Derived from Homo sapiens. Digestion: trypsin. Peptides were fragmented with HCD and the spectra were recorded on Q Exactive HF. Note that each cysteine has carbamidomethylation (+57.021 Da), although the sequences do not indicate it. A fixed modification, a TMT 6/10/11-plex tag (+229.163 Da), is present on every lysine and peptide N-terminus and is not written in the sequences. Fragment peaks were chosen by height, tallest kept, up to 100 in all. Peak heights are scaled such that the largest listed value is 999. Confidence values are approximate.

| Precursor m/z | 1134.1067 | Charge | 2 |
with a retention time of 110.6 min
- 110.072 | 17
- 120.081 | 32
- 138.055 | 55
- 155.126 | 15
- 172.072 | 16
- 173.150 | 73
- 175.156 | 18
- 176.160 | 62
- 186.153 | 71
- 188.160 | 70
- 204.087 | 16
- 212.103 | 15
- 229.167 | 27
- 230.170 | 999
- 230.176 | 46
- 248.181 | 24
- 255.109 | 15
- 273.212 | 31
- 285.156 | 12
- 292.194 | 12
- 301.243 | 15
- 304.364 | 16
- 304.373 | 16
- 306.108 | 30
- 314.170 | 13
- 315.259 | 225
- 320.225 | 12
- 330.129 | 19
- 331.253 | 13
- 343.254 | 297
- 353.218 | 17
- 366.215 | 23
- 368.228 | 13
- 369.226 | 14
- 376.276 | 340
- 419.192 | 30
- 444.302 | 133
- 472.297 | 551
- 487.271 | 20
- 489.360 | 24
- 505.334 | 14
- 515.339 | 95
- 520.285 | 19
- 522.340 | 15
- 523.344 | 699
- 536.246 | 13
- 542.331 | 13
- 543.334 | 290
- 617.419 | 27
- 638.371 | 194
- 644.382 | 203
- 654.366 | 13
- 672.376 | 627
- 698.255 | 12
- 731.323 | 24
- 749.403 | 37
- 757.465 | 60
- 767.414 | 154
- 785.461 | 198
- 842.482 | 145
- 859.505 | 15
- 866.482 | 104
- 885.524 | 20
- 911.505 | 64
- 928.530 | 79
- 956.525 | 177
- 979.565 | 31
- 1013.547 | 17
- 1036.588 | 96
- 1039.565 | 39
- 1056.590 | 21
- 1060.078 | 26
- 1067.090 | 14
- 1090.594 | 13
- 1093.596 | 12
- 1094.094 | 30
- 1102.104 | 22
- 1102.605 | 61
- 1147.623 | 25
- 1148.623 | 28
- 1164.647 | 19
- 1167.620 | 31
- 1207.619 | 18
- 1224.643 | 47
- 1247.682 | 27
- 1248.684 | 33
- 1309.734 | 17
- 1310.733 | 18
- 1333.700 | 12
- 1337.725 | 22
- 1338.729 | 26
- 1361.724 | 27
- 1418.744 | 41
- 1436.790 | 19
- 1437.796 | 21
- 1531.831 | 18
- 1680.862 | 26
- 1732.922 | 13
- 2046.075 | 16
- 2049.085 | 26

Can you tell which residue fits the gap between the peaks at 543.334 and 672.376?
Gap 129.042: glutamate (E), residue mass 129.043.

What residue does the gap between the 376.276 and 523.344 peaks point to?
Gap 147.068: phenylalanine (F), residue mass 147.068.

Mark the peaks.
* 230.170 = intact tag
* 523.344 = y2+
* 672.376 = b4+
* 472.297 = b2+
* 376.276 = y1+
* 343.254 = b1+
* 543.334 = b3+
* 315.259 = a1+
* 644.382 = a4+
* 785.461 = b5+
* 638.371 = y3+
* 956.525 = b7+
* 767.414 = y4+
* 842.482 = b6+
* 444.302 = a2+
* 866.482 = y5+
* 1036.588 = y7+
* 515.339 = a3+
* 928.530 = a7+
* 757.465 = a5+
* 1224.643 = b10-CH4SO+
* 1418.744 = y11-CH4SO+
* 1039.565 = b8-CH4SO+
* 749.403 = y4-H2O+
* 1248.684 = y9-CH4SO+ isotope
* 120.081 = imm(F)
* 979.565 = y6+
* 1167.620 = b9-CH4SO+
* 1148.623 = y8-NH3+ isotope
* 1361.724 = y10-CH4SO+
* 1247.682 = y9-CH4SO+
* 1338.729 = b11-CH4SO+ isotope
* 1680.862 = b14-CH4SO+
* 1147.623 = y8-NH3+
* 1337.725 = b11-CH4SO+
* 1102.104 = prec-CH4SO++
* 1437.796 = b12-CH4SO+ isotope
* 1436.790 = b12-CH4SO+
* 330.129 = internal EAE
* 1164.647 = y8+
* 1531.831 = y12-CH4SO+
* 172.072 = internal GN
* 505.334 = y2-H2O+
* 654.366 = b4-H2O+
* 314.170 = internal AEL
* 285.156 = internal LGN

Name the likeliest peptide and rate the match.
LEAELGNM[Oxidation]QGLVEDFK (prob. 99%)

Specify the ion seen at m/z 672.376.
Ion: b4+. m/z: 672.376. Corresponds to the first 4 residues (LEAE), charge 1+.